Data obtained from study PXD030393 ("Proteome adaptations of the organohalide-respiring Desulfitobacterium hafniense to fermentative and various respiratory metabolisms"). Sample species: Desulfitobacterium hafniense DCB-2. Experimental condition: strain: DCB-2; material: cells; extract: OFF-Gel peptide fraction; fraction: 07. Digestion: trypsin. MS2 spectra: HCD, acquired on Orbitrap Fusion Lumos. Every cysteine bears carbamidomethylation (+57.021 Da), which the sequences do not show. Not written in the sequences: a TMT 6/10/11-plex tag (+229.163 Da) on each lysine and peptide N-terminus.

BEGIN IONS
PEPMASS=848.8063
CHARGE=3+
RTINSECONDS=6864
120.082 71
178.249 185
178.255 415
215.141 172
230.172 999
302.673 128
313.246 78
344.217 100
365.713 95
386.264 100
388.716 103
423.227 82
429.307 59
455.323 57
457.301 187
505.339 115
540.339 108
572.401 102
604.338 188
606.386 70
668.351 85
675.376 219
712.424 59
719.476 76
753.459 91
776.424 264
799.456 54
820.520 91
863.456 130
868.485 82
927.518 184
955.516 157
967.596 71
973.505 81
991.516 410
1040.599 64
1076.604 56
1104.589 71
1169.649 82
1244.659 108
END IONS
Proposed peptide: NLM[Oxidation]ATSQIGTLSDFTFKPV (confidence 99%)
Mods: oxidation on M3
Mass error: +10.2 ppm
Neutral mass: 2543.397 Da
Termini: one end was not made by the enzyme
Assigned peaks:
cleaved tag 230.172
b7 991.516
b5 776.424
b4 675.376
b3 604.338
b2 457.301
b7-CH4SO 927.518
y2 215.141
b6 863.456
int FK 505.339
b10-H2O 1244.659
b3-CH4SO 540.339
y3 572.401
b1 344.217
int FTFK 753.459
y5 820.520
y8 1169.649
b7-H2O 973.505
y4 719.476
y6 967.596
imm(F) 120.082
int TFK 606.386
b8-CH4SO 1040.599
b5-CH4SO 712.424
a2 429.307
int KP 455.323
b6-CH4SO 799.456